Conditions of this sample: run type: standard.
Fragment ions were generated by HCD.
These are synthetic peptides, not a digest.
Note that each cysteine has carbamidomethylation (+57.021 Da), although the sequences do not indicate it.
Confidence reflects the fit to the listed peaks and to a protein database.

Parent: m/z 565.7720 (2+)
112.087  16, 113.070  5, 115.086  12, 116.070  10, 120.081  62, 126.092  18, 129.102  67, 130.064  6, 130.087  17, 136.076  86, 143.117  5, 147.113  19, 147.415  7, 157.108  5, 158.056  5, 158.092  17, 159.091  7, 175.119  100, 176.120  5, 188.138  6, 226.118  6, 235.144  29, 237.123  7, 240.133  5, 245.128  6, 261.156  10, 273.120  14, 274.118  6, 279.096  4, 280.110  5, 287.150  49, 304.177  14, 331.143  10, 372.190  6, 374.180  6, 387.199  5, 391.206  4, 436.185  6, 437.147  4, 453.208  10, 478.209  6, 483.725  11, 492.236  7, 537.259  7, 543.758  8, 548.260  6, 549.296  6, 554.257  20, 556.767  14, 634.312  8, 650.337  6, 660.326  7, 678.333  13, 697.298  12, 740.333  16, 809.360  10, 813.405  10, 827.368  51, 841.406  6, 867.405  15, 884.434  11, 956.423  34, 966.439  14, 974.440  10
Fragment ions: y1 at 175.119 | y3 at 453.208 | y4 at 554.257 | y5 at 740.333 | y6 at 827.368 | y7++ at 492.236 | b2 at 304.177 | b3 at 391.206 | b5 at 678.333 | b6 at 841.406 | b7 at 956.423 | y1-H2O at 157.108 | y1-NH3 at 158.092 | y2-NH3 at 273.120 | y3-NH3 at 436.185 | y6-H2O at 809.360 | y7-NH3 at 966.439 | y7-NH3++ at 483.725 | b2-NH3 at 287.150 | b3-NH3 at 374.180 | b5-H2O at 660.326 | a5 at 650.337 | a6 at 813.405 | precursor-H2O++ at 556.767 | internal SW at 274.118 | internal YD at 279.096 | immonium R-NH3 at 112.087 | immonium F at 120.081 | immonium Y at 136.076 | immonium W at 159.091 | y1 isotope at 176.120
Putative peptide: FRSWTYDR
Confidence: almost certain
Alternative assignments: none
Elemental formula: C52H71N15O14; Calculated mass: 1129.5305 Da; Precursor mass error: -0.9 ppm; Bonds covered: 7 of 7; Order taken from the database: none